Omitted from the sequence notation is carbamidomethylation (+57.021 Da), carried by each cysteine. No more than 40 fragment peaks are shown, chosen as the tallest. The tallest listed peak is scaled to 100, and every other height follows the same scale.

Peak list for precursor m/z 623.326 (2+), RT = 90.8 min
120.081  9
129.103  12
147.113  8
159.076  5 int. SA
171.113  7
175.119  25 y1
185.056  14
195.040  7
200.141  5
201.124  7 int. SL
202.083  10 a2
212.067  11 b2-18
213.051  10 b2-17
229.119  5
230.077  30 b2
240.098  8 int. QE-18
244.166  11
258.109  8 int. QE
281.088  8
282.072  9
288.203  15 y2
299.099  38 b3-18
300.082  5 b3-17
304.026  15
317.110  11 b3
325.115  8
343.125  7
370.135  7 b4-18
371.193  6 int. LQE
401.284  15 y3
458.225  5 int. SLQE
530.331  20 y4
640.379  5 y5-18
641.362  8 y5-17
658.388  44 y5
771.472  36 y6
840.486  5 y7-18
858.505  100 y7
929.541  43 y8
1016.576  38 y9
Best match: DNSASLQEILR
Reliability: confident, 99%
Chemical formula: C51H88N16O20
Cleavages seen: 9 of 10
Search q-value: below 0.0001
Observed mass: 1244.637 Da
Residues whose order the peaks leave open: D1-N2

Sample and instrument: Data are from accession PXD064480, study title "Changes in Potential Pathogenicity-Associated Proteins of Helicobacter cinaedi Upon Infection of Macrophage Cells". The sample was sourced from Helicobacter cinaedi CCUG 18818 = ATCC BAA-847. Recorded for this sample: strain: ATCC BAA-847. The enzyme used for digestion was trypsin. Tandem mass spectra were obtained on Q Exactive HF.